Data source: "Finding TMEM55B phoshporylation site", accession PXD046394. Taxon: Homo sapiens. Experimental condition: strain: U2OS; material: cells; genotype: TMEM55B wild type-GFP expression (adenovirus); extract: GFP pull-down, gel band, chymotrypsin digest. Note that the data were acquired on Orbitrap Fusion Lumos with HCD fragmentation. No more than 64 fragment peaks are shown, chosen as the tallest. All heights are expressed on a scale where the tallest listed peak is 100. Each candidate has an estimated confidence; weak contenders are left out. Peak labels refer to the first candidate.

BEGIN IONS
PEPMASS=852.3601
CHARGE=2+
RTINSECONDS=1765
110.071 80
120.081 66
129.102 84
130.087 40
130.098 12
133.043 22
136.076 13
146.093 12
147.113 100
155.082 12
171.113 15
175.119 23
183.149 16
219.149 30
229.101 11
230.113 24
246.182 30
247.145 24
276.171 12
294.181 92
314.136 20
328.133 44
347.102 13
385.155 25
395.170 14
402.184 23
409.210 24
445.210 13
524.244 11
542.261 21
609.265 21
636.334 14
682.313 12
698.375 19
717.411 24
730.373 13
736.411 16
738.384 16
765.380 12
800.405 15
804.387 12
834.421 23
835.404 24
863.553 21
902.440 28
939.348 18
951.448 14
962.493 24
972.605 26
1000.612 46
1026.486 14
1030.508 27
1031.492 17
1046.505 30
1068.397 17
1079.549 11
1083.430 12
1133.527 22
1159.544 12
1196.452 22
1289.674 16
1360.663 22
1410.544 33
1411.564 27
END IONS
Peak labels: y1 (147.113) | y2 (294.181) | y3 (409.210) | y5 (636.334) | y6 (765.380) | y7 (902.440) | y9 (1030.508) | y10 (1159.544) | b3 (328.133) | b4 (385.155) | b9 (939.348) | b10 (1068.397) | b11 (1196.452) | b13 (1410.544) | y1-H2O (129.102) | y1-NH3 (130.087) | y2-H2O (276.171) | a2 (229.101) | int(GC(cam)E) (347.102) | int(HEQ) (395.170) | int(LAGC(cam)) (402.184) | imm H (110.071) | imm F (120.081) | imm C(cam) (133.043)
Candidates:
* C(pyrocam)LAGC(cam)EGAHEQVDFK, 70%
Precursor neutral mass: 1702.706 Da